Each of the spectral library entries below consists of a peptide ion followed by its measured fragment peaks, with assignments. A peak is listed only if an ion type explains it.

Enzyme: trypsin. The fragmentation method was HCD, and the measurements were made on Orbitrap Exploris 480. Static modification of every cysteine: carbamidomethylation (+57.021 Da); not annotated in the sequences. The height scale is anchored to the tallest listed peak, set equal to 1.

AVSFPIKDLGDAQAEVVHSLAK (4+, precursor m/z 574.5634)
[953.535, 0.201] <y9>
[946.523, 0.134] <y18++ iso1>
[946.022, 0.095] <y18++>
[882.501, 0.184] <y8>
[840.945, 0.155] <y16++>
[753.462, 0.103] <y7>
[719.381, 0.059] <y14++>
[709.382, 0.151] <y20+++ iso1>
[709.047, 0.063] <y20+++>
[663.349, 0.091] <b13-NH3++>
[654.390, 0.106] <y6>
[631.016, 0.280] <y18+++>
[555.321, 0.134] <y5>
[477.274, 0.071] <y9++>
[418.264, 0.075] <y4>
[240.132, 0.051] <b3-H2O>
[235.107, 0.094] <internal-SF>
[211.143, 0.078] <internal-PI>
[207.112, 0.365] <internal-SF-CO>
[201.124, 0.084] <y2-NH3>
[200.140, 0.054] <y2-H2O>
[200.104, 0.059] <internal-AQ>
[183.149, 0.103] <internal-PI-CO>
[171.112, 0.356] <b2>
[147.113, 0.184] <y1>
[143.117, 1.000] <a2>
[130.086, 0.082] <y1-NH3>
[129.101, 0.256] <y1-H2O>
[120.080, 0.215] <Imm-F>
[110.071, 0.052] <Imm-H>
[102.055, 0.088] <Imm-E>
[101.071, 0.073] <Imm-Q>
Confidence: almost certain, 99%

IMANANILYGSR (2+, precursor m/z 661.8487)
[1209.603, 0.209] <y11>
[1078.564, 1.000] <y10>
[1061.541, 0.129] <b10>
[1007.527, 0.433] <y9>
[893.485, 0.338] <y8>
[822.448, 0.381] <y7>
[708.401, 0.174] <y6>
[595.320, 0.363] <y5>
[482.235, 0.229] <y4>
[319.173, 0.160] <y3>
[245.131, 0.397] <b2>
[217.137, 0.766] <a2>
[175.119, 0.574] <y1>
[136.076, 0.161] <Imm-Y>
[104.053, 0.168] <Imm-M>
Confidence: almost certain, 99%